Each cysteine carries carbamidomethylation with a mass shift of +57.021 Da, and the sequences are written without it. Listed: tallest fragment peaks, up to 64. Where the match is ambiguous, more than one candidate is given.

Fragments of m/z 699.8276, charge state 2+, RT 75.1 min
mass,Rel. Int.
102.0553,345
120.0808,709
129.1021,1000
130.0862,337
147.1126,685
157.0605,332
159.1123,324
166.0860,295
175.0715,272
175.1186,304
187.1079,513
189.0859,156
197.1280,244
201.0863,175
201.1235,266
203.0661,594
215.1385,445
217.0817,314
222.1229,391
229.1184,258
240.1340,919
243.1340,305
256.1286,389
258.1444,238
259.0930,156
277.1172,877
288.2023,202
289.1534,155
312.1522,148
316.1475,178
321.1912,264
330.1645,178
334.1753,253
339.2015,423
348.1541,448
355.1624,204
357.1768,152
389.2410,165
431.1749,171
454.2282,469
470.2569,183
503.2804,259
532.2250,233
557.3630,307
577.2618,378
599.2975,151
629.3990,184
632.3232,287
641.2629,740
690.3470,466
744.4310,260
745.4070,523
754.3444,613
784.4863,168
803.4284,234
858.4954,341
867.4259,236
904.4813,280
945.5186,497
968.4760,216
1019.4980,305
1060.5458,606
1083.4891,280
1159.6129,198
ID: SDLDTLLSM(ox)EMK, 55% or SDLDTLLSMEM(ox)K, 40%
The doubt is over which residue is modified.
Fragment ions (first sequence): {"y1-H2O": 129.1021, "y5": 641.2629, "y1": 147.1126, "y6": 754.3444, "b2": 203.0661, "y6-CH4SO": 690.3470, "y5-CH4SO": 577.2618, "Imm-E": 102.0553, "y1-NH3": 130.0862, "y9-CH4SO": 1019.4980, "y9": 1083.4891, "y8-CH4SO": 904.4813, "a2": 175.0715, "y7": 867.4259, "y7-CH4SO": 803.4284, "b5": 532.2250, "y8": 968.4760, "b3": 316.1475, "int LDT": 330.1645, "b4": 431.1749, "int LDT-H2O": 312.1522}

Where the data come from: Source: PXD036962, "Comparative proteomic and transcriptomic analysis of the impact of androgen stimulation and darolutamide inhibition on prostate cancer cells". This sample is of Homo sapiens origin. The protease used was trypsin. Recorded with HCD fragmentation (instrument: Q Exactive Plus).